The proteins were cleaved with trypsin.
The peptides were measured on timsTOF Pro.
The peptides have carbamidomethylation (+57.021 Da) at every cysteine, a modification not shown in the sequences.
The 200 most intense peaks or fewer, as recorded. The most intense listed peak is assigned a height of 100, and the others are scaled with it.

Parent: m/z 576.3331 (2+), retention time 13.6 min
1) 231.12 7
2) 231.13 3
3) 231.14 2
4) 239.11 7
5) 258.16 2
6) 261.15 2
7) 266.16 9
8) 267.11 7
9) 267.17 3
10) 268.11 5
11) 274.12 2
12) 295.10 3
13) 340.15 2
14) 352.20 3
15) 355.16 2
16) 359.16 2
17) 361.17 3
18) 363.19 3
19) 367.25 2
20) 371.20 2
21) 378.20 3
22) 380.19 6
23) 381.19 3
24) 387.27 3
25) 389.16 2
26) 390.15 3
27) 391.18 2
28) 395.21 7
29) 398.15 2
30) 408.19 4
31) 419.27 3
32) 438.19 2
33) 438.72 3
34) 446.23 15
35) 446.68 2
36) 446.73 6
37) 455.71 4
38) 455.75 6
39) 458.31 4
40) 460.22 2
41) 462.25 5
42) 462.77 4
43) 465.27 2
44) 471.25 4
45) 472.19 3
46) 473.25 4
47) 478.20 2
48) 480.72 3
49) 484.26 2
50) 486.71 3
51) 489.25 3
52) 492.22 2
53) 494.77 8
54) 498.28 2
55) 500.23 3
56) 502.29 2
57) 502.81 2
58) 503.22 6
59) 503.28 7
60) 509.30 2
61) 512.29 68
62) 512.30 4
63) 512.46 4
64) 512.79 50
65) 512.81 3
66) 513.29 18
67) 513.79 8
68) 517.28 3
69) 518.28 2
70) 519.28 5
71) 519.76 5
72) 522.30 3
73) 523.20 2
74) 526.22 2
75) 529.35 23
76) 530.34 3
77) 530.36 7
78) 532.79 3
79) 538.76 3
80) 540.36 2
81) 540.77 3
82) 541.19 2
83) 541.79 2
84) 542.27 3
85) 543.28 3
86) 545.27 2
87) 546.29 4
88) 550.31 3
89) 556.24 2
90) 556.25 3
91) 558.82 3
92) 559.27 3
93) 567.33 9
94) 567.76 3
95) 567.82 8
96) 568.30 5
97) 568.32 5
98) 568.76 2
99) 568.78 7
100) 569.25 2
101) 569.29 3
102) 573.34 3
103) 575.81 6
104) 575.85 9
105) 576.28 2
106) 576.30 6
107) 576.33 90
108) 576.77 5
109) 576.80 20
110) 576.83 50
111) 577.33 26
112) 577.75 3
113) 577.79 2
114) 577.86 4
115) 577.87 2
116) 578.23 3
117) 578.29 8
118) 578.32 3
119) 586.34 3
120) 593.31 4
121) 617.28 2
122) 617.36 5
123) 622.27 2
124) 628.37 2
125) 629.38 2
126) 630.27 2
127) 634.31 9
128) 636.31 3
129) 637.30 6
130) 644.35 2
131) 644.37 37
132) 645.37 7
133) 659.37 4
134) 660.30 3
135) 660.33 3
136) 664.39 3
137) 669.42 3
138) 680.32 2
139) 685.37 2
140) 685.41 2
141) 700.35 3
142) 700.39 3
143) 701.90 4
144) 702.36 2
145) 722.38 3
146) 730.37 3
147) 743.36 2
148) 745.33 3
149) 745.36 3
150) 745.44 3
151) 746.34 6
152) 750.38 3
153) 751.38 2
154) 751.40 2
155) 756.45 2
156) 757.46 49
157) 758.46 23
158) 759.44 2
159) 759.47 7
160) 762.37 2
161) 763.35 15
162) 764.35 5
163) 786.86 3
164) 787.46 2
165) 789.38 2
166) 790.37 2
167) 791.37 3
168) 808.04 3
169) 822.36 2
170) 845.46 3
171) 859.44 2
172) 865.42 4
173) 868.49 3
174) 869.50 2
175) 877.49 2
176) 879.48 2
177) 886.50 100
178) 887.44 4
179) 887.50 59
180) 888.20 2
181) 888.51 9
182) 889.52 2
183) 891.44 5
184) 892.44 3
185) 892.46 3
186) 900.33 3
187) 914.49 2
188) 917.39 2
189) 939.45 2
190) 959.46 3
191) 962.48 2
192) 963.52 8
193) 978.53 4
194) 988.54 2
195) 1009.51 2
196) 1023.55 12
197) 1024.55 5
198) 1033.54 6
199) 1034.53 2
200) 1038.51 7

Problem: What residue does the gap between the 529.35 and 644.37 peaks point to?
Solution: The gap comes to 115.02. The residue that fits is aspartate (D), residue mass 115.03.

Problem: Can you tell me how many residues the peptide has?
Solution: It has 10 residues.

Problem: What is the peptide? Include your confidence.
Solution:
- KHEIDAAIVR | 99%

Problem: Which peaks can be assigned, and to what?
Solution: 387.27 = y3, 458.31 = y4, 529.35 = y5, 644.37 = y6, 757.46 = y7, 886.50 = y8, 1023.55 = y9, 512.29 = y9^2+, 266.16 = b2, 395.21 = b3, 868.49 = y8-H2O, 503.28 = y9-H2O^2+, 567.33 = p-H2O^2+, 567.82 = p-NH3^2+, 576.33 = p^2+, 267.17 = b2 isotope, 512.79 = y9^2+ isotope, 513.29 = y9^2+ 2nd isotope, 513.79 = y9^2+ 3rd isotope, 568.32 = p-NH3^2+ isotope, 576.83 = p^2+ isotope, 645.37 = y6 isotope, 758.46 = y7 isotope, 869.50 = y8-H2O isotope, 887.50 = y8 isotope, 888.51 = y8 2nd isotope, 889.52 = y8 3rd isotope, 1024.55 = y9 isotope